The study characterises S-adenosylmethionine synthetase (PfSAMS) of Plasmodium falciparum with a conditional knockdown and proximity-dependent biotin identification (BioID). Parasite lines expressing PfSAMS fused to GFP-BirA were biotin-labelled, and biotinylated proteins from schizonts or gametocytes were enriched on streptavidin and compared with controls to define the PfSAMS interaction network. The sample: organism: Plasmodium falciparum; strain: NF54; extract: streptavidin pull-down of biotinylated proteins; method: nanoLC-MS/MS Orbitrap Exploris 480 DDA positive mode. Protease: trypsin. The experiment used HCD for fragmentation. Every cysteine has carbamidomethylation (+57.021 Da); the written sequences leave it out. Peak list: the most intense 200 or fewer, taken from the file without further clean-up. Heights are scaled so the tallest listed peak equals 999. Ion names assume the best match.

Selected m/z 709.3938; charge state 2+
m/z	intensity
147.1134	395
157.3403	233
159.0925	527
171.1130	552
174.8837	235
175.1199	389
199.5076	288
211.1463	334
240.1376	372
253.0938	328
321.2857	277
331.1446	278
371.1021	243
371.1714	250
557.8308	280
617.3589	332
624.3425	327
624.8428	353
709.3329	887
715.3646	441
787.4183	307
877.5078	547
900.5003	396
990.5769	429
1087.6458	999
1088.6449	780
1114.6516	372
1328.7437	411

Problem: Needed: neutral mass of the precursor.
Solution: 1416.773 Da, calculated as (m/z − 1.00728) × 2.

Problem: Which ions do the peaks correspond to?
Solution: 147.1134 is y(1), 617.3589 is y(5), 877.5078 is y(7), 1087.6458 is y(9), 624.3425 is y(10)^2, 171.1130 is b(2), 331.1446 is b(3), 715.3646 is int. PLFLED, 624.8428 is y(10)^2 isotope, 1088.6449 is y(9) isotope

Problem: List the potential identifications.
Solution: GICPLFLEDILK
Assignment confidence: 99%

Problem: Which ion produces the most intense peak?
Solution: Ion: y(9). m/z: 1087.6458. Corresponds to the last 9 residues (PLFLEDILK), charge 1+.

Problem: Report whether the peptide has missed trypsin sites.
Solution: None were missed.

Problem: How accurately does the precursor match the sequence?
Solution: The calculated m/z equals 709.3916; accordingly, the error equals +3.1 ppm.